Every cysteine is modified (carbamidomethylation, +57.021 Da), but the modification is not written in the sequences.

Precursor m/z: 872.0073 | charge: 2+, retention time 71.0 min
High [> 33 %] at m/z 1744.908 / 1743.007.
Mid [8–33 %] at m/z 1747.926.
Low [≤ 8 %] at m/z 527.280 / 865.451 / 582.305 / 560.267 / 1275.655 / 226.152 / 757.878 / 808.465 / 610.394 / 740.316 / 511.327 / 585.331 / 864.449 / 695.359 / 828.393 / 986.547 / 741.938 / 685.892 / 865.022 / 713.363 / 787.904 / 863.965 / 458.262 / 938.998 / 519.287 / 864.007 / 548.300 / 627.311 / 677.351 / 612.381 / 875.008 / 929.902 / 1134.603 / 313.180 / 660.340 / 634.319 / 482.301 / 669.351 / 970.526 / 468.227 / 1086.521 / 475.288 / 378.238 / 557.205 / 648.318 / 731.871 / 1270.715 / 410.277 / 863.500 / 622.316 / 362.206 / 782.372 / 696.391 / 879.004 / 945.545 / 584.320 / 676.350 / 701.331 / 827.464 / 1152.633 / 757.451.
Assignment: KPAITVFPDSIVLTNK - fairly confident
Formula: C81H135N19O23
Calculated mass: 1741.9978 Da
Precursor mass error: +1.3 ppm
Intensity explained: 38%
Bonds covered: 9 of 15
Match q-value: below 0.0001
Residues the ladder does not order: K1-P2, A3-I4, P8-I11, N15-K16
Annotation: 362.206 = y3; 475.288 = y4; 986.547 = y9; 226.152 = b2; 410.277 = b4; 511.327 = b5; 610.394 = b6; 757.451 = b7; 585.331 = b11^2; 741.938 = b14^2; 458.262 = y4-NH3; 1152.633 = b11-NH3; 863.500 = precursor-NH3^2; 1743.007 = precursor; 864.007 = precursor-NH3^2 M+1

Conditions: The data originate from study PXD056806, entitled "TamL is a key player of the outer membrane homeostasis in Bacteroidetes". Organism of origin: Flavobacterium johnsoniae. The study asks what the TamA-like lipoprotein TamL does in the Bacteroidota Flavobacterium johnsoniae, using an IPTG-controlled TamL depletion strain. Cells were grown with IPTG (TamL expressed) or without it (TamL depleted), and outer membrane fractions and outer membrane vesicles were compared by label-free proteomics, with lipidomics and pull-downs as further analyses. Sample conditions: medium: CYE medium. Proteins were proteolysed with trypsin. What were the spectra measured on? timsTOF Pro.